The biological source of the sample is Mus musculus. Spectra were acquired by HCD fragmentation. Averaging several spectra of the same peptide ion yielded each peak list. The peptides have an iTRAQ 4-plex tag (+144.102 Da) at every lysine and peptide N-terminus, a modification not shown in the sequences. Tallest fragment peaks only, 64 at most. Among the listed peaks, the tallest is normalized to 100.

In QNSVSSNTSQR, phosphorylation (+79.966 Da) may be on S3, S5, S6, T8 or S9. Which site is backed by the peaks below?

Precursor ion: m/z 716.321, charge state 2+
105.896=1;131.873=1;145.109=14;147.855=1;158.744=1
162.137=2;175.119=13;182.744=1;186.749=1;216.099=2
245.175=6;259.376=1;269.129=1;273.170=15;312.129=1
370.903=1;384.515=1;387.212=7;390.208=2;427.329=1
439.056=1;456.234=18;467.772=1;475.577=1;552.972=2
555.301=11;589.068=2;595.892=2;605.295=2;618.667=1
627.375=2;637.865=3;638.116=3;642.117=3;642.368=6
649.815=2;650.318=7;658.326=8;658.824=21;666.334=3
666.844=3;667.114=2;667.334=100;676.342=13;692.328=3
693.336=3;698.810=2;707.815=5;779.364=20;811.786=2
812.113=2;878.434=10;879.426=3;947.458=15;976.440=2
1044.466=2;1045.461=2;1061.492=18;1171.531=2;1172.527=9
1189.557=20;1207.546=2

The peptide is QNS(ph)VSSNTSQR; the site is S3. When tested against y7 at 779.364 and y8 at 878.434, the placement at S3 holds and the placement at S5 does not. On the basis of y6 at 692.328, y7 at 779.364 and y8 at 878.434, the site that fits is S3, not S6. On the basis of y6 at 692.328, y7 at 779.364 and y8 at 878.434, the site that fits is S3, not T8.

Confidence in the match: 0.99
What each peak is:
y1	175.119
y3	390.208
y5	605.295
y6	692.328
y7	779.364
y8	878.434
b1	273.170
b2	387.212
y9-H3PO4	947.458
y10-H3PO4	1061.492
b3-H3PO4	456.234
b4-H3PO4	555.301
a1	245.175
parent-H3PO4^2	667.334
parent-NH3^2	707.815
int. NT	216.099
whole tag	145.109
y8 13C	879.426